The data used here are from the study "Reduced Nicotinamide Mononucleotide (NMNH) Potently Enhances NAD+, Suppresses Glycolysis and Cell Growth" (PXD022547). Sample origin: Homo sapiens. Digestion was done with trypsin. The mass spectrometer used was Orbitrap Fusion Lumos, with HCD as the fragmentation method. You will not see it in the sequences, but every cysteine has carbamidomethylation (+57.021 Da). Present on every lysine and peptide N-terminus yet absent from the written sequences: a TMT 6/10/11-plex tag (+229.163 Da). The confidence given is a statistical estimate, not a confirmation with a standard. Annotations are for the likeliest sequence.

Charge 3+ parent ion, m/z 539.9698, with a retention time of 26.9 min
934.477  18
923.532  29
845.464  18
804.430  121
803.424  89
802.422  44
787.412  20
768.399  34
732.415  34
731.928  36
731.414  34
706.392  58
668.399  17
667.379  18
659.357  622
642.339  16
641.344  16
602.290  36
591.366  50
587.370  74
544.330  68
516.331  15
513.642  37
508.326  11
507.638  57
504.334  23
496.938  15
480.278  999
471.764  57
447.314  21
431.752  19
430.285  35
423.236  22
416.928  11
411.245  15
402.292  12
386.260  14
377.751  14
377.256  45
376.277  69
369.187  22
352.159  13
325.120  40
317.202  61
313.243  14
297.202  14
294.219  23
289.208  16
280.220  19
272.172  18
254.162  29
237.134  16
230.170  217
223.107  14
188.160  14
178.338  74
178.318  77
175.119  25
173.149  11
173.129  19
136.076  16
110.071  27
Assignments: 376.277 = y1 +K; 504.334 = y2 +Q; 591.366 = y3 +S; 706.392 = y4 +D; 431.752 = y5++ +R; 480.278 = y6++ +P; 317.202 = b1 +S; 430.285 = b2 +L; 544.330 = b3 +N; 659.357 = b4 +D; 845.464 = y5-NH3; 423.236 = y5-NH3++; 471.764 = y6-NH3++; 641.344 = b4-H2O; 289.208 = a1; 402.292 = a2; 516.331 = a3; 254.162 = internal PR; 369.187 = internal DPR; 230.170 = tag ion
Best hit: SLNDPRDSQK - high
Modifications: only the fixed ones
Share of listed intensity explained: 65%
Bond coverage: 9 of 9
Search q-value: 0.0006
Protein match: Desmoplakin (DSP, P15924)
Taxon: Homo sapiens
Precursor neutral mass: 1616.888 Da